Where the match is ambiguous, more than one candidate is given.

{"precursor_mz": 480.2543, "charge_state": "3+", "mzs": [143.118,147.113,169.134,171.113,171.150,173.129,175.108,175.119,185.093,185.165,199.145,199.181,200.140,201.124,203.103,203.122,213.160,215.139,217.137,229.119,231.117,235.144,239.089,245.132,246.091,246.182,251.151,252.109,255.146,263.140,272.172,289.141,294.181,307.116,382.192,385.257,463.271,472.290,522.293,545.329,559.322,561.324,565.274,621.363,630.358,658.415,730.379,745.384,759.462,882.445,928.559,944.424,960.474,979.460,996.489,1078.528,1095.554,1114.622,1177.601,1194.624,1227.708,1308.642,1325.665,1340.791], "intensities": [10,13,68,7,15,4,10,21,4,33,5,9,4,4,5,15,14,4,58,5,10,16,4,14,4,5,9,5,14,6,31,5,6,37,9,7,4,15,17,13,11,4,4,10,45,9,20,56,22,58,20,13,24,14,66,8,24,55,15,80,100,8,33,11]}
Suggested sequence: IMVVNHDASSIPR (confident)
Modifications: none | Calculated mass: 1437.7398 Da | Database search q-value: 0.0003 | Observed mass: 1437.741 Da | Peptide ends: one end was not made by the enzyme | Stretches of unproven order: none
Assignments: 175.119 y1 | 272.172 y2 | 385.257 y3 | 472.290 y4 | 559.322 y5 | 630.358 y6 | 745.384 y7 | 882.445 y8 | 996.489 y9 | 1095.554 y10 | 1194.624 y11 | 1325.665 y12 | 245.132 b2 | 255.146 y2-NH3 | 979.460 y9-NH3 | 1078.528 y10-NH3 | 1177.601 y11-NH3 | 1308.642 y12-NH3 | 217.137 a2 | 171.150 int(VV-CO) | 173.129 int(SI-CO) | 199.145 int(VV) | 201.124 int(SI) | 203.122 int(MV-CO) | 231.117 int(MV) | 252.109 int(NH)

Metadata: Taxon: Mus musculus. Sample details: material: RNA pull-down eluate from differentiated neuronal cell lysate; extract: desthiobiotinylated RNA affinity purification. The enzyme used for digestion was trypsin. Instrument of acquisition: Q Exactive HF. Fragment peaks have been charge-reduced to 1+ wherever their charge could be determined.